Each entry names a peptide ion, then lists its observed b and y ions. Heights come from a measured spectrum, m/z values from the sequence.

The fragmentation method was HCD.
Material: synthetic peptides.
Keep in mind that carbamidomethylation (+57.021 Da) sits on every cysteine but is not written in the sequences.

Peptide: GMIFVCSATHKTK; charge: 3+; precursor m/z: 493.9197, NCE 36
147.11	12	y1
189.07	35	b2
248.16	22	y2
302.15	10	b3
376.26	17	y3
386.72	1	y7^2
449.22	6	b4
466.73	50	y8^2
513.31	19	y4
516.27	29	y9^2
589.80	27	y10^2
614.36	20	y5
646.34	4	y11^2
685.40	13	y6
772.43	61	y7
932.46	100	y8
1031.53	30	y9
1178.60	5	y10

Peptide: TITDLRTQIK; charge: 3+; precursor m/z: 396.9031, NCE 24
147.11	4	y1
215.14	8	b2
260.20	2	y2
379.75	41	y6^2
437.26	3	y7^2
487.79	100	y8^2
544.33	13	y9^2
758.49	1	y6

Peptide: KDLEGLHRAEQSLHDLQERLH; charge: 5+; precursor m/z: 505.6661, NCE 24
156.08	3	y1
349.85	3	y8^3
398.23	4	y6^2
455.57	1	b12^3
455.74	3	y7^2
502.25	100	y12^3
524.27	8	y8^2
575.30	1	b10^2
577.29	4	b15^3
577.97	3	y14^3
623.65	4	y15^3
624.33	3	y10^2
680.36	3	y17^3
682.36	1	y5
682.85	3	b12^2
723.37	3	y18^3

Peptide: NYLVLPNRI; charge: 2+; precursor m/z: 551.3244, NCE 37
278.11	39	b2
288.20	3	y2
391.20	52	b3
402.25	2	y3
490.27	2	b4
499.30	85	y4
612.38	61	y5
711.45	100	y6
824.54	62	y7
987.60	1	y8

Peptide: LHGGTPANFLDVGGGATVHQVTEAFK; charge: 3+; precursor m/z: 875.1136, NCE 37
147.11	29	y1
183.11	4	y3^2
251.15	100	b2
282.15	6	b6^2
294.18	23	y2
308.17	15	b3
317.67	4	b7^2
365.19	13	b4
365.22	10	y3
374.69	7	b8^2
448.22	38	b9^2
466.24	38	b5
480.25	14	y8^2
494.26	8	y4
562.28	5	b11^2
563.29	3	b6
595.31	26	y5
634.33	19	b7
640.33	4	b13^2
672.85	5	y13^2
694.38	17	y6
697.35	3	b15^2
701.36	6	y14^2
748.37	40	b8
750.89	3	y15^2
808.41	5	y16^2
822.44	19	y7
895.44	25	b9
938.48	3	y18^2
959.49	28	y8
1008.53	6	b10
1058.56	6	y9
1079.55	2	y21^2
1123.55	17	b11
1159.61	7	y10
1230.65	5	y11
1255.62	5	y25^2
1287.67	3	y12
1344.69	6	y13
1393.69	3	b15
1401.71	21	y14
1464.72	2	b16
1500.78	5	y15
1615.81	7	y16

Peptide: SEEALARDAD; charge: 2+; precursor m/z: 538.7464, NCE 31
134.04	8	y1
205.08	3	y2
217.08	100	b2
330.67	3	y6^2
346.12	34	b3
417.16	23	b4
436.71	4	b8^2
476.21	20	y4
530.25	8	b5
547.25	72	y5
660.33	63	y6
731.37	72	y7
757.38	5	b7
860.41	95	y8
872.41	6	b8
943.45	2	b9